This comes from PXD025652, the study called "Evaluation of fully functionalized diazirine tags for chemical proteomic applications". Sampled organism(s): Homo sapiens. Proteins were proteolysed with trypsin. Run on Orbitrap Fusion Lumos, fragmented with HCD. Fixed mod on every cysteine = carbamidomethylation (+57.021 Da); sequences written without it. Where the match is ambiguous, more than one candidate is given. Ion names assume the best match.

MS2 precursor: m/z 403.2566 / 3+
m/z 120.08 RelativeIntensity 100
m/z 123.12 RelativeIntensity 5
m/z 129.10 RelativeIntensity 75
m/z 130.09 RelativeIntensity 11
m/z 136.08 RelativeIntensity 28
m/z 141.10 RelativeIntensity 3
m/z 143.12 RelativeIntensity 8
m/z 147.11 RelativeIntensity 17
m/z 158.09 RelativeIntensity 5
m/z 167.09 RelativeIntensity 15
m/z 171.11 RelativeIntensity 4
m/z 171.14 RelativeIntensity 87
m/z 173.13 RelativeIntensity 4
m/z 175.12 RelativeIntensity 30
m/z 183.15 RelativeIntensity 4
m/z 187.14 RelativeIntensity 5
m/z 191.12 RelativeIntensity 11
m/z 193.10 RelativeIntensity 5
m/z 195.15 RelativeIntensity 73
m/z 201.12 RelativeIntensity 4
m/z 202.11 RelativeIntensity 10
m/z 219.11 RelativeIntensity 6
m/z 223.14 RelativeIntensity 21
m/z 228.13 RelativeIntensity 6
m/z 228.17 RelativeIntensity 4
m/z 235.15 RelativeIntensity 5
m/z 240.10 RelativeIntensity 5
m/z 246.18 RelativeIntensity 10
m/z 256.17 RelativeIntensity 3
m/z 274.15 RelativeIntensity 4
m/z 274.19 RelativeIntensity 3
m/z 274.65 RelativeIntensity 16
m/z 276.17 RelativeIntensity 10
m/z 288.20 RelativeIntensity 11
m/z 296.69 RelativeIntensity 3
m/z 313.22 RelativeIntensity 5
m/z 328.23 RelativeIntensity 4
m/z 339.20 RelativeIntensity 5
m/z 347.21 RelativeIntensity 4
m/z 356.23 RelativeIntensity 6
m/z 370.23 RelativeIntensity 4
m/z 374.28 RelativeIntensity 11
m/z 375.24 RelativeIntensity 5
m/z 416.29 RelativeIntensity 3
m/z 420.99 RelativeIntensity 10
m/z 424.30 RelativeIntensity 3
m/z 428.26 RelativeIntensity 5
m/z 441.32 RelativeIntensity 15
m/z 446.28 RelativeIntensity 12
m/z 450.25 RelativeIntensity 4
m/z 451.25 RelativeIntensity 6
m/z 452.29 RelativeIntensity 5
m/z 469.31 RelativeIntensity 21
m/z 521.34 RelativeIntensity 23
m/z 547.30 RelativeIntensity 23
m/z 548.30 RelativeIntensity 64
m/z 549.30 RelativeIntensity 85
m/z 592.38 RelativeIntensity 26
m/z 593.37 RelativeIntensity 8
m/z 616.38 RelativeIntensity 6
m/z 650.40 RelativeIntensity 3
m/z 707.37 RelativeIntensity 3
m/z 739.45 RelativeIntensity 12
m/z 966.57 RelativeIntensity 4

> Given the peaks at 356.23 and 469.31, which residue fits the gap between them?
They sit 113.08 apart, and that matches leucine or isoleucine (L/I) (residue mass 113.08).

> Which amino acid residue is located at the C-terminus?
K = lysine.

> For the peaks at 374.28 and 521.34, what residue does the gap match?
Measured gap 147.06 versus residue mass 147.07: a match to phenylalanine (F).

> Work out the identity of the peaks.
147.11 is y1 +K, 246.18 is y2 +V, 374.28 is y3 +K, 521.34 is y4 +F, 592.38 is y5 +A, 296.69 is y5^2, 739.45 is y6 +F, 370.23 is y6^2, 966.57 is y9 +GGI, 356.23 is b4, 469.31 is b5 +I, 616.38 is b6 +F, 129.10 is y1-H2O, 130.09 is y1-NH3, 228.17 is y2-H2O, 141.10 is b3-H2O^2, 339.20 is b4-NH3, 452.29 is b5-NH3, 328.23 is a4, 441.32 is a5, 228.13 is int IGG, 347.21 is int AFK, 375.24 is int FKV, 446.28 is int AFKV, 120.08 is immonium F

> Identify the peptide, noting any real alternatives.
- KIGGIFAFKVK	firm

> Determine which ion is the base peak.
Ion immonium F is the peak at m/z 120.08: the immonium ion of phenylalanine.